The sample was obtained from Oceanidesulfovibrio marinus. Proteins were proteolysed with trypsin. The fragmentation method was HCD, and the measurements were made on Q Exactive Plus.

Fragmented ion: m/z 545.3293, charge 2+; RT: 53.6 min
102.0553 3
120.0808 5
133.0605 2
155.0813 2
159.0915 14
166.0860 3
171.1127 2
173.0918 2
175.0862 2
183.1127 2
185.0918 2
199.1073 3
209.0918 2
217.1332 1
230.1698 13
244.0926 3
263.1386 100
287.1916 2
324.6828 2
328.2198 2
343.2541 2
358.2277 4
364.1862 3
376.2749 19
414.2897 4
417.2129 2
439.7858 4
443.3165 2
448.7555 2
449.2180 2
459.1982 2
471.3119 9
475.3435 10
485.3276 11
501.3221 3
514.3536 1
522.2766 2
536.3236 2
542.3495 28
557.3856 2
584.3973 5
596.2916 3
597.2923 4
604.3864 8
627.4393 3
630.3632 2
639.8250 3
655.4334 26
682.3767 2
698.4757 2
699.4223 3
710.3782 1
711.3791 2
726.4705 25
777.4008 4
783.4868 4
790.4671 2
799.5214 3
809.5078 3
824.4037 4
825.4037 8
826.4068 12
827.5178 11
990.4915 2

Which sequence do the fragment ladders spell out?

At charge 2+, a precursor m/z of 545.3293 gives a neutral mass of 1088.644 Da.

y ladder (C-terminus first), start = water + proton (19.018):
y1 166.0860: +147.0682 = F
y2 263.1386: +97.0526 = P
y3 364.1862: +101.0476 = T
The last y ion falls 725.47 short of MH+, which corresponds to a gap (residues unknown)

b ladder as read from the N-terminus, with a proton (1.007) as the base:
b1 287.1916: +286.1843 = G with the terminal +229.16
b2 358.2277: +71.0361 = A
b3 471.3119: +113.0842 = L/I
b4 542.3495: +71.0376 = A
b5 655.4334: +113.0839 = L/I
b6 726.4705: +71.0371 = A
b7 827.5178: +101.0473 = T
Between the last b ion and the whole peptide (MH+ - H2O): 244.12 = a gap that could be F + P, or L/I + M

We match the spectrum to [TMT6plex]-GALALATPF, calculated mass 1088.643 Da. Note that the steps do not separate L from I.

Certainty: 0.99
Peak assignments: imm(F) (120.0808), internal-AT-H2O (155.0813), y1 (166.0860), internal-TP-CO (171.1127), internal-AT (173.0918), internal-TP (199.1073), whole tag (230.1698), y2 (263.1386), b1 (287.1916), b2 (358.2277), y3 (364.1862), y4-H2O (417.2129), a3 (443.3165), b3 (471.3119), a4 (514.3536), precursor-H2O 2+ (536.3236), b4 (542.3495), a5 (627.4393), b5 (655.4334), a6 (698.4757), b6 (726.4705), a7 (799.5214), b7-H2O (809.5078), b7 (827.5178)